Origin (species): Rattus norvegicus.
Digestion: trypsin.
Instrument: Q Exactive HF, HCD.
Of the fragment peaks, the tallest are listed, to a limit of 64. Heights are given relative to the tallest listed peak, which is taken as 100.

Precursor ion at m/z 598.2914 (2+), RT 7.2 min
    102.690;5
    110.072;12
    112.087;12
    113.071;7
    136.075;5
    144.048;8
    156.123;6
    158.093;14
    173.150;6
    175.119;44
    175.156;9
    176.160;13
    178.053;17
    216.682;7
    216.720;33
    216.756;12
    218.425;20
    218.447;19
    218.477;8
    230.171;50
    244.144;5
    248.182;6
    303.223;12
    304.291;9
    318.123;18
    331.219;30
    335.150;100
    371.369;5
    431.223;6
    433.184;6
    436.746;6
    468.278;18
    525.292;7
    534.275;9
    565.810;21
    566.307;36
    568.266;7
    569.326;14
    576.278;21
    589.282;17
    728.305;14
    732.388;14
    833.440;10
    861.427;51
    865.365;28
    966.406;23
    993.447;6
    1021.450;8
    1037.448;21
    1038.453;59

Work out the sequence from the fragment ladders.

The 2+ precursor at m/z 598.2914 corresponds to a neutral mass of 1194.568 Da.

Stepping through the y ions from the C-terminus, beginning from water plus a proton (19.018):
y1 175.119: +156.101 = R
y2 335.150: +160.031 = C(+57.02)
y ion 728.305: +393.155 = residues left unassigned
y ion 865.365: +137.060 = H
Remaining mass between the last y ion and MH+: 330.21 = T with the terminal +229.16

The b ions, taken from the N-terminus, build up from a proton (1.007):
b1 331.219: +330.212 = T with the terminal +229.16
b2 468.278: +137.059 = H
b3 569.326: +101.048 = T
b4 732.388: +163.062 = Y
b5 861.427: +129.039 = E
Last b -> MH+ - H2O (whole peptide): 316.14 = possibly C(+57.02) + R

The sequence assigned to this spectrum is [TMT6plex]-THTYEC[Carbamidomethyl]R, and its computed mass is 1194.565 Da.

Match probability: 99%
Interpreted peaks: H immonium 110.072, R-NH3 immonium 112.087, Y immonium 136.075, y1-NH3 158.093, y1 175.119, whole tag 230.171, a1 303.223, y2-NH3 318.123, b1 331.219, y2 335.150, b5++ 431.223, y6++ 433.184, b2 468.278, b3 569.326, precursor-H2O++ 589.282, y5 728.305, b4 732.388, a5 833.440, b5 861.427, y6 865.365